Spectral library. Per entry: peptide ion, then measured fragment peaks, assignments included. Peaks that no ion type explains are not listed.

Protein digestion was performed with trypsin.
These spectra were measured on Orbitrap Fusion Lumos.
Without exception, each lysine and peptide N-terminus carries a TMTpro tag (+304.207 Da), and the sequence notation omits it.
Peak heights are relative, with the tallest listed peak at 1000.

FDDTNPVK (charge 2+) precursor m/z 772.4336
- 305.21 (232) = cleaved tag
- 451.32 (1000) = y_1
- 452.28 (135) = b_1
- 567.31 (217) = b_2
- 647.44 (817) = y_3
- 682.34 (402) = b_3
- 761.48 (152) = y_4
- 763.43 (87) = p-H2O^2+
- 783.38 (142) = b_4
- 862.54 (135) = y_5
- 897.42 (430) = b_5
- 977.56 (93) = y_6
- 994.48 (92) = b_6
- 1093.55 (191) = b_7
Confidence: very strong

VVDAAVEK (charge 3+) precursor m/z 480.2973
- 201.12 (59) = int VE-CO
- 215.10 (25) = int VD
- 226.16 (31) = y_1^2+
- 229.12 (29) = int VE
- 281.68 (61) = y_2-H2O^2+
- 305.21 (96) = cleaved tag
- 376.29 (78) = a_1
- 404.28 (294) = b_1
- 451.32 (626) = y_1
- 503.35 (172) = b_2
- 562.35 (182) = y_2-H2O
- 580.36 (940) = y_2
- 618.38 (1000) = b_3
- 661.42 (82) = y_3-H2O
- 679.43 (180) = y_3
- 689.41 (939) = b_4
- 732.46 (81) = y_4-H2O
- 750.47 (14) = y_4
- 760.45 (791) = b_5
- 859.52 (30) = b_6
Confidence: very strong

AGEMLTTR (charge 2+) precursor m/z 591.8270
- 175.12 (538) = y_1
- 259.14 (224) = y_2-NH3
- 276.17 (115) = y_2
- 305.21 (208) = cleaved tag
- 318.11 (107) = int GEM
- 360.19 (175) = y_3-NH3
- 376.25 (321) = b_1
- 377.21 (126) = y_3
- 534.32 (83) = a_3
- 562.31 (723) = b_3
- 582.82 (167) = p-H2O^2+
- 621.34 (630) = y_5
- 693.35 (1000) = b_4
- 806.44 (582) = b_5
- 807.40 (225) = y_7
- 889.47 (116) = b_6-H2O
- 907.49 (162) = b_6
Confidence: very strong